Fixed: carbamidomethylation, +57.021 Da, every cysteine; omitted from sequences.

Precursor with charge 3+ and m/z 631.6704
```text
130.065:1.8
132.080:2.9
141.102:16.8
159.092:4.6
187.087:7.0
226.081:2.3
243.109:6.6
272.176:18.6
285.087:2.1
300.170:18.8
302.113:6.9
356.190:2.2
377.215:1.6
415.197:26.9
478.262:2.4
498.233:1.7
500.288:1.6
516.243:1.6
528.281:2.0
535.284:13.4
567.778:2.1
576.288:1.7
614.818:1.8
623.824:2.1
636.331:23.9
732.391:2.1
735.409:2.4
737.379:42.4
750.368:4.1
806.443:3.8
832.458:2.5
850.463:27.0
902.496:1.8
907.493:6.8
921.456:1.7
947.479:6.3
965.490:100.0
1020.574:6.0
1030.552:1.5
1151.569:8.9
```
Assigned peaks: y(3)-NH3^2 = 187.087; imm(W) = 159.092; b(6) = 750.368; y(6) = 732.391; y(8) = 902.496; y(9) = 1030.552
Plausible peptides:
- HQVWQAIQAVVKDNEK (90%)
Modified residues: none | Formula: C84H133N25O25 | Theoretical neutral mass: 1891.9904 Da | Matched intensity: 5% | Backbone bonds with an ion: 4 of 15 | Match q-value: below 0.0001 | From protein: ATP-binding cassette sub-family A member 6 (Abca6, Q8K441) | Taxon: Mus musculus | Observed mass: 1891.989 Da | Order not fixed by the main ion series: H1-A6, A9-V10, V11-K16
Further peaks fit a co-eluting peptide: NQLTAMSSVLAK [z=2] - b(2) = 243.109; b(3) = 356.190; b(5) = 528.281; y(7) = 735.409; y(8) = 806.443; y(9) = 907.493; y(10) = 1020.574

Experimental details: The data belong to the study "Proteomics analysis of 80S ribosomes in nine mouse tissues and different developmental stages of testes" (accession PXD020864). Organism(s): Mus musculus. The sample: material: liver; time: adult; extract: 80S ribosome (monosome) proteins. The peptides come from proteins digested with trypsin. Acquired on Orbitrap Fusion Lumos with HCD.